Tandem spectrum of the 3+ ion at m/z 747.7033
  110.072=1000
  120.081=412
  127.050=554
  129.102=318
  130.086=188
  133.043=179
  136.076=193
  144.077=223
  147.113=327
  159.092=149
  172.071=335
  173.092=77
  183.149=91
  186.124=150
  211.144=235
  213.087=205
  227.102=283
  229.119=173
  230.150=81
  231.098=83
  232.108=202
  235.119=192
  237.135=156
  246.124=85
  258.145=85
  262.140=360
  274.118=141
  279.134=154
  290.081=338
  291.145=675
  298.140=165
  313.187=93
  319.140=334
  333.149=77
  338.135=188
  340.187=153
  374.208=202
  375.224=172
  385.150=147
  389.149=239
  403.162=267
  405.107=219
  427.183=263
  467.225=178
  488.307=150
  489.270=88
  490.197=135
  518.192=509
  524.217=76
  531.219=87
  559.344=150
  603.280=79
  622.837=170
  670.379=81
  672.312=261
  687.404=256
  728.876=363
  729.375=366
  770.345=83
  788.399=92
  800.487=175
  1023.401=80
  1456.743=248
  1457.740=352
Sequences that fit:
* [Carbamidomethyl]-NFTEVHPDYGSHIQALLDK (strong, 90%)
Mods: carbamidomethylation on the N-terminus; Calculated mass: 2240.0862 Da; Precursor error: +0.8 ppm; Matched intensity: 59%; Backbone bonds with an ion: 11 of 18; Source protein: Catalase (CAT, P04040); Organism: Homo sapiens
Fragment matches: y1 = 147.113, y2 = 262.140, y3 = 375.224, y4 = 488.307, y5 = 559.344, y6 = 687.404, y7 = 800.487, y11²⁺ = 622.837, y13 = 1456.743, y13²⁺ = 728.876, b1 = 172.071, b2 = 319.140, y1-H2O = 129.102, y1-NH3 = 130.086, y6-NH3 = 670.379, y14-H2O²⁺ = 788.399, b3-NH3 = 403.162, b4-H2O = 531.219, a1 = 144.077, a2 = 291.145, int. PD = 213.087, int. EV = 229.119, int. TE = 231.098, int. HP = 235.119, int. VH = 237.135, int. IQA = 313.187, int. TEVH = 467.225, Imm-H = 110.072, Imm-F = 120.081, Imm-Y = 136.076, y13²⁺ isotope = 729.375, y13 isotope = 1457.740

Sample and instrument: Sampled organism(s): Homo sapiens. The sample: material: sputum. The peptides result from digestion with trypsin. The instrument was Q Exactive HF.